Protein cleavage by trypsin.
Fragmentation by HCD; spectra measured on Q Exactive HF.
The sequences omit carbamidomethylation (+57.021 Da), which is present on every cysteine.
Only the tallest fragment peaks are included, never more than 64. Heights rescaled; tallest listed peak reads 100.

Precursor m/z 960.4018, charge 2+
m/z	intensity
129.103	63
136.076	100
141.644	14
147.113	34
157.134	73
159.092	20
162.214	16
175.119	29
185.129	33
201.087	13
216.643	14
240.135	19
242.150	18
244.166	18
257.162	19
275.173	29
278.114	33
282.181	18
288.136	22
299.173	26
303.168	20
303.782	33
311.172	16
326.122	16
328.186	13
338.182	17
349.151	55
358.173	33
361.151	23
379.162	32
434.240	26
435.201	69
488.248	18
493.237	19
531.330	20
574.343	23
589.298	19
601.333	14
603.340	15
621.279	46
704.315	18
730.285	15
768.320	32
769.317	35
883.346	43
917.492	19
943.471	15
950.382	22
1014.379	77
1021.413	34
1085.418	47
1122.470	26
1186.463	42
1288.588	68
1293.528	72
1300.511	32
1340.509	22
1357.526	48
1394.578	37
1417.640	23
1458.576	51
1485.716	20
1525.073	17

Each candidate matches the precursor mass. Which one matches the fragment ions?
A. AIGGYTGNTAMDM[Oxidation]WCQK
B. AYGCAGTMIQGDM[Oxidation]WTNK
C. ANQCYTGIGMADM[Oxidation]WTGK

(A)
Ion matches (b and y): 15 for A, 1 for B and 1 for C.

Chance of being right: 0.90
Interpreted peaks: {"129.103": "y1-H2O", "136.076": "imm. Y", "147.113": "y1", "157.134": "a2", "159.092": "imm. W", "185.129": "b2", "242.150": "b3", "257.162": "y2-H2O", "275.173": "y2", "278.114": "int(GGY)", "299.173": "b4", "379.162": "int(GGYT)", "435.201": "y3", "621.279": "y4", "704.315": "y5-CH4SO", "768.320": "y5", "883.346": "y6", "950.382": "y7-CH4SO", "1014.379": "y7", "1085.418": "y8", "1122.470": "y9-CH4SO", "1186.463": "y9", "1293.528": "y11-CH4SO", "1300.511": "y10", "1340.509": "y11-NH3", "1357.526": "y11", "1394.578": "y12-CH4SO", "1458.576": "y12"}